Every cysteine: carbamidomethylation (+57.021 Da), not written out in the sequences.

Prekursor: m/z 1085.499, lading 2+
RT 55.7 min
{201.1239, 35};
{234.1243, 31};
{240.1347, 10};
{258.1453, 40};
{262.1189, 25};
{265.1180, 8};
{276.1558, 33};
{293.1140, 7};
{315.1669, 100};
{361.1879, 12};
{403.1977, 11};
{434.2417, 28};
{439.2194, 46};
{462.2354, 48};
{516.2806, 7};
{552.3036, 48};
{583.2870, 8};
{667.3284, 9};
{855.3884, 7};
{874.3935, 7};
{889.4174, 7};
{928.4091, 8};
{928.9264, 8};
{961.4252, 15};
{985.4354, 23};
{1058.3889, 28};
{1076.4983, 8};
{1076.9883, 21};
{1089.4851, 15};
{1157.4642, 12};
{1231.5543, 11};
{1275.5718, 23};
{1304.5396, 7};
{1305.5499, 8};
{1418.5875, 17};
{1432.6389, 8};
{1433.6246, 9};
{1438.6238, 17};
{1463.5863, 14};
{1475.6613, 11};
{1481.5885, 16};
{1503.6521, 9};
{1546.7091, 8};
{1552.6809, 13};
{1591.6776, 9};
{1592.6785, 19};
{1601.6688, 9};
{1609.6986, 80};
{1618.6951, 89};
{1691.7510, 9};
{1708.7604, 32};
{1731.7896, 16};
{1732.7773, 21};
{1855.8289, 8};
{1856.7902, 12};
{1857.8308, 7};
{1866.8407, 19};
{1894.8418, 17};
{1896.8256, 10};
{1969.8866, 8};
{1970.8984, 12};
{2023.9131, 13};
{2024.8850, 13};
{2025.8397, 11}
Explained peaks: no assignments
Suggested sequence: unknown
Neutral mass: 2168.983 Da

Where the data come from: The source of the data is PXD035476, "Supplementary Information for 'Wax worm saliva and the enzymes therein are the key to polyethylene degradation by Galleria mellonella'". organism=Galleria mellonella. Recorded for this sample: material: saliva; time: larva; medium: beeswax. The digesting enzyme was trypsin. The experiment used Q Exactive HF as its mass spectrometer.